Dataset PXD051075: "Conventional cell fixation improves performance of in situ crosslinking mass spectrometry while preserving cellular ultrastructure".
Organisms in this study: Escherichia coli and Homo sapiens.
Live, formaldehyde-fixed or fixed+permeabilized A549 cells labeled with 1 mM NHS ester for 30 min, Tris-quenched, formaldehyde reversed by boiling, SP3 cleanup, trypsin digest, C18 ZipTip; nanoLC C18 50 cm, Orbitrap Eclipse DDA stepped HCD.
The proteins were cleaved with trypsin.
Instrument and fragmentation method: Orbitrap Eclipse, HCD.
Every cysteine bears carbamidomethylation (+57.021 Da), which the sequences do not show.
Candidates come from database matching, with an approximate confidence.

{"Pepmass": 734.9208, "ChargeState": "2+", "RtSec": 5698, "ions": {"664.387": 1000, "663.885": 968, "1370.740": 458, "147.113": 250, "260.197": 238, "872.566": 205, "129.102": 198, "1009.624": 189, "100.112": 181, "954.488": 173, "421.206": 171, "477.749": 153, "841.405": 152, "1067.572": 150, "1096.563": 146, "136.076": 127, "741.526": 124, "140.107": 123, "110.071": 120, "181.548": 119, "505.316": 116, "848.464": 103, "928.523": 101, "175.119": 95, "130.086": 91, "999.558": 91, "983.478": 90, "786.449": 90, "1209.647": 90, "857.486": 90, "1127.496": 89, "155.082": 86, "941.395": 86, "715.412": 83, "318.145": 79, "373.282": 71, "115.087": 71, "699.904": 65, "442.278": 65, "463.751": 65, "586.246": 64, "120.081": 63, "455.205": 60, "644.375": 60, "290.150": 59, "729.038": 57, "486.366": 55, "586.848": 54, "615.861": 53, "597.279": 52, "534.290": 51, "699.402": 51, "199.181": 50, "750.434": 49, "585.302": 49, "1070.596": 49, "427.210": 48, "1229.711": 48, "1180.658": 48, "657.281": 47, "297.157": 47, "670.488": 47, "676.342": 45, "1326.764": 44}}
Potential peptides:
- AAPGYHMAK(prop)LIIK, probability 90%
Mods: propionylation on K9; Monoisotopic mass: 1467.8272 Da; Precursor error: -0.1 ppm; Intensity explained: 60%; Cleavages seen: 12 of 12; Source protein: Glycogen phosphorylase, brain form (PYGB, P11216); Residues: 610-622
Peaks accounted for: y11++ M+1 664.387; y11++ 663.885; y1 147.113; y2 260.197; y7 872.566; y1-H2O 129.102; y8 1009.624; b10 1096.563; imm(Y) 136.076; y6 741.526; imm(H) 110.071; y8++ 505.316; y1-NH3 130.086; b9 983.478; b11 1209.647; int. PG 155.082; int. PGY 318.145; y3 373.282; a2 115.087; y12++ M+1 699.904; int. PGYHM 586.246; int. PGYH 455.205; y4 486.366; y9++ 586.848; b6 597.279; y12++ 699.402; y10 1229.711; int. PGYHMA 657.281; b4 297.157; y5 670.488; y11 1326.764